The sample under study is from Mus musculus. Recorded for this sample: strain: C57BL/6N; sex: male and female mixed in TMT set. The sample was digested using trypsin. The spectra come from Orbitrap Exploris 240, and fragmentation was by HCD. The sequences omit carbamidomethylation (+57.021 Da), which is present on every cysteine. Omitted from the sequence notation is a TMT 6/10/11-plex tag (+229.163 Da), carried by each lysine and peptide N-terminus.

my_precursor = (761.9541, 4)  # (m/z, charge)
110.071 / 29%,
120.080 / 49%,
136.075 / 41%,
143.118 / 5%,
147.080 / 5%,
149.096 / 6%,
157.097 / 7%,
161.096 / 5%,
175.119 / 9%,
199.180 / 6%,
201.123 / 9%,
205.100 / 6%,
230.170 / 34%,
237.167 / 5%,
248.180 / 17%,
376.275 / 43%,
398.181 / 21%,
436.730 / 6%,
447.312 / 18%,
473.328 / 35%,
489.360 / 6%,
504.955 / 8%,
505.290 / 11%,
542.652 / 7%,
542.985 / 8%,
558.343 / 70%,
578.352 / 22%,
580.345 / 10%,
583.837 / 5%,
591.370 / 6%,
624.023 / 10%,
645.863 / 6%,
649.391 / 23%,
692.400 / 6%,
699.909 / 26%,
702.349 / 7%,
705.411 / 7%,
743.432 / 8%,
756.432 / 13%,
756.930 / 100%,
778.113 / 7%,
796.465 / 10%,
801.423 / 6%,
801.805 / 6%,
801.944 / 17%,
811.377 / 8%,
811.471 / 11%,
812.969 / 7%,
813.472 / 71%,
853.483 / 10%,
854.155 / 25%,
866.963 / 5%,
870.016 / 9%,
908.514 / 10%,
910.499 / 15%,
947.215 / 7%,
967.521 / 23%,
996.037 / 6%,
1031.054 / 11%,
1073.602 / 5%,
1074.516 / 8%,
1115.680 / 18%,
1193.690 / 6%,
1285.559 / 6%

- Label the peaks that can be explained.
  376.275 is y1; 447.312 is y2; 578.352 is y3; 649.391 is y4; 853.483 is y6; 910.499 is y7; 967.521 is y8; 1193.690 is y10; 1115.680 is b6; 558.343 is b6^2; 699.909 is b8^2; 756.930 is b9^2; 813.472 is b10^2; 870.016 is b11^2; 908.514 is y15-NH3^2; 201.123 is internal-TV; 398.181 is internal-PWN; 120.080 is imm F; 230.170 is intact tag

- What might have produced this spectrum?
  KAQETVPWNIILLLGGGFAMAK
Estimated probability: 99%

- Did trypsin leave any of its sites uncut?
  1; cleavage was missed after K1.

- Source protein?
  Na(+)/dicarboxylate cotransporter 3 (Slc13a3, Q91Y63), residues 418 to 439.

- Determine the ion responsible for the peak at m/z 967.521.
  The signal at m/z 967.521 is annotated y8: the last 8 residues (GGGFAMAK), charge 1+.

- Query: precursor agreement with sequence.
  The m/z should be 761.9539 in theory, so the error is +0.3 ppm.